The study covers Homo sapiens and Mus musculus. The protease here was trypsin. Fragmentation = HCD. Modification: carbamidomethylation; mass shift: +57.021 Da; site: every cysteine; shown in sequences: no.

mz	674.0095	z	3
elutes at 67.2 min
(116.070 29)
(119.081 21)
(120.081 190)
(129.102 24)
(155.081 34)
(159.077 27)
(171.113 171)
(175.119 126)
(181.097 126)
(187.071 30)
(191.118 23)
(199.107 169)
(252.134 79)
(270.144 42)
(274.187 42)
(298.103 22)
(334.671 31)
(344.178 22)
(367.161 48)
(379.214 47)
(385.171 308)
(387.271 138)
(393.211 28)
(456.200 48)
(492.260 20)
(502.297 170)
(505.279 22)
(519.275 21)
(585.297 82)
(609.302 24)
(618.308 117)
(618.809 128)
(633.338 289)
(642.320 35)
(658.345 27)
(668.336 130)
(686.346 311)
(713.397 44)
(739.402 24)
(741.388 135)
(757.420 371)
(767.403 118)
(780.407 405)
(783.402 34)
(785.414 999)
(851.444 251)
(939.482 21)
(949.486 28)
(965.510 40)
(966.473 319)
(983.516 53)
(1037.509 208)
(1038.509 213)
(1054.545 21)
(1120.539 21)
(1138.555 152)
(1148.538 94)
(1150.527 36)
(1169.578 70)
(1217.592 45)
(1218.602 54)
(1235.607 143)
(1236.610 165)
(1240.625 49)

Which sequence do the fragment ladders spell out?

The precursor at m/z 674.0095, charge 3+, has a neutral mass of 2019.007 Da.

The y series goes from the C-terminus, and its starting value is water plus a proton (19.018):
y1 175.119: +156.101 = R
y2 274.187: +99.068 = V
y3 387.271: +113.084 = L/I
y4 502.297: +115.026 = D
y5 633.338: +131.041 = M
y6 780.407: +147.069 = F
y7 851.444: +71.037 = A
y8 966.473: +115.029 = D
y9 1037.509: +71.036 = A
y10 1138.555: +101.046 = T
y11 1235.607: +97.052 = P
From the final y ion to the full peptide (MH+): 784.41 = a stretch of undetermined residues

Stepping through the b ions from the N-terminus, beginning from a proton (1.007):
b? 187.071: +186.064 = possibly W, or A + D, or E + G
b? 585.297: +398.226 = a stretch of undetermined residues
b? 686.346: +101.049 = T
b? 785.414: +99.068 = V
b? 983.516: +198.102 = possibly P + T
b? 1054.545: +71.029 = A
b? 1169.578: +115.033 = D
b? 1240.625: +71.047 = A

Reading, N- to C-terminus: [gap 186.064][gap 398.226]TVPTADAFMDLVR (unresolved stretches are given as masses). Any L could be I.

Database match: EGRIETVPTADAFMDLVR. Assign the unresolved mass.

The gap of 186.064 is EG, calculated 186.064.
The gap of 398.226 is RIE, calculated 398.228.
Its calculated mass is 2019.010 Da, and the precursor gives 2019.007.

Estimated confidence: 0.99
Peak labels: 120.081: imm F, 159.077: a2, 171.113: internal PT-CO, 175.119: y1, 181.097: internal PT-H2O, 187.071: b2, 199.107: internal PT, 252.134: internal PTA-H2O, 270.144: internal PTA, 274.187: y2, 334.671: b6-H2O 2+, 385.171: internal PTAD, 387.271: y3, 393.211: b7 2+, 492.260: b9 2+, 502.297: y4, 585.297: b5, 609.302: y11-H2O 2+, 618.308: y11 2+, 618.809: y11 2+ 13C, 633.338: y5, 668.336: precursor-NH3 3+, 686.346: b6, 757.420: a7, 767.403: b7-H2O, 780.407: y6, 785.414: b7, 851.444: y7, 965.510: b9-H2O, 966.473: y8, 983.516: b9, 1037.509: y9, 1038.509: y9 13C, 1054.545: b10, 1120.539: y10-H2O, 1138.555: y10, 1169.578: b11, 1217.592: y11-H2O, 1218.602: y11-H2O 13C, 1235.607: y11, 1236.610: y11 13C, 1240.625: b12